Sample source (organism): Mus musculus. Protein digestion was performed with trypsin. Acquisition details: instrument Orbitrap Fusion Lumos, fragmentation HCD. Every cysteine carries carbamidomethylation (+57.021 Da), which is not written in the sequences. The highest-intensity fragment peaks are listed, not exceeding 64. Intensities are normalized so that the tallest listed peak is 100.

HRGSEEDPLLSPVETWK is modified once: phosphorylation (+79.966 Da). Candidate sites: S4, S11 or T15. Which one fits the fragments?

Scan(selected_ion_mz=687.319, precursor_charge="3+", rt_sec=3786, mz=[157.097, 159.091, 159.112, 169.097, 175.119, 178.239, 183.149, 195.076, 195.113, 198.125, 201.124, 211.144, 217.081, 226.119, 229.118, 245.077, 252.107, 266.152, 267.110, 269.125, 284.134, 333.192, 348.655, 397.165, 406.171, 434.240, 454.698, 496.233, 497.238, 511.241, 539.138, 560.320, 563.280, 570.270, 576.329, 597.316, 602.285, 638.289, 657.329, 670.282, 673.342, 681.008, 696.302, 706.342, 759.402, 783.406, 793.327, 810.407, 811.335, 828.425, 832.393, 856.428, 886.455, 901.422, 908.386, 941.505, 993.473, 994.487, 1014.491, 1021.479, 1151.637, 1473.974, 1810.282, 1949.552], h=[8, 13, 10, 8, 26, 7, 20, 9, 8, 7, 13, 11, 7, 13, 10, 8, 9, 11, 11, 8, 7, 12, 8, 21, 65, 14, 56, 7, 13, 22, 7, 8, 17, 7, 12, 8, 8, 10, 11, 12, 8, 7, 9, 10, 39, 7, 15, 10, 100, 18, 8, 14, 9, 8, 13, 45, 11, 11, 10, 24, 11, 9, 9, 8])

Assigned site S11: HRGSEEDPLLS(+79.97)PVETWK. The modification must be on S11, not on T15, to fit y3 at 434.240, y4 at 563.280 and y6 at 759.402. A modification at S11 accounts for b7++ at 406.171, b8++ at 454.698 and b7 at 811.335, whereas one at S4 does not.

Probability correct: 99%
Peak annotations:
ion	m/z
b7	811.335
b7++	406.171
b8++	454.698
y8-H3PO4	941.505
y6	759.402
b9	1021.479
b9++	511.241
b7-H2O++	397.165
int(PL-CO)	183.149
y7-H3PO4	828.425
y4	563.280
b7-H2O	793.327
y3	434.240
immonium W	159.091
b8	908.386
int(VE-CO)	201.124
y10-H3PO4++	576.329
y2	333.192
a9	993.473
int(PL)	211.144
y10-H3PO4	1151.637
int(VE)	229.118
b6	696.302
b6++	348.655
int(ED)	245.077
b11-H3PO4++	602.285
b5++	284.134
int(SE)	217.081